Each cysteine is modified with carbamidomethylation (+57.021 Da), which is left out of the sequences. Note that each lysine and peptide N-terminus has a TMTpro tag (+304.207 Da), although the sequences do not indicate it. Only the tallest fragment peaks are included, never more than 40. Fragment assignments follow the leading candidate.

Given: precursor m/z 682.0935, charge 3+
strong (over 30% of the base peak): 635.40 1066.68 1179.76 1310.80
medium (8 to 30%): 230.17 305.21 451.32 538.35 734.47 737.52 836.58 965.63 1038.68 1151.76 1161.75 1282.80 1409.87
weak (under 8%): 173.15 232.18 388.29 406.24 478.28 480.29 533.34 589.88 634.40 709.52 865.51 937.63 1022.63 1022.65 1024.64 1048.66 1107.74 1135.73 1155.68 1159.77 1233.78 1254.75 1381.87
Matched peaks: [(451.32, "y1"), (538.35, "y2"), (635.40, "y3"), (734.47, "y4"), (865.51, "y5"), (737.52, "b1"), (836.58, "b2"), (965.63, "b3"), (1066.68, "b4"), (1179.76, "b5"), (1310.80, "b6"), (1409.87, "b7"), (1048.66, "b4-H2O"), (1161.75, "b5-H2O"), (709.52, "a1"), (937.63, "a3"), (1038.68, "a4"), (1151.76, "a5"), (1282.80, "a6"), (1381.87, "a7"), (1022.63, "parent(2+)"), (305.21, "whole tag")]
Ranked matches:
#1 KVETLMVPSK	secure
Monoisotopic mass: 2043.2584 Da
Mass error: +0.1 ppm
Bonds covered: 9 of 9
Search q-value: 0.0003
Protein: Kinectin (KTN1, Q86UP2)
Protein's organism: Homo sapiens
Neutral mass: 2043.259 Da
Residues the ladder does not order: none

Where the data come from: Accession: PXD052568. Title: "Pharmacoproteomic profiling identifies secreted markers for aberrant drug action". Sample: Homo sapiens. Sample details: strain: HepaRG. The proteins underwent trypsin digestion.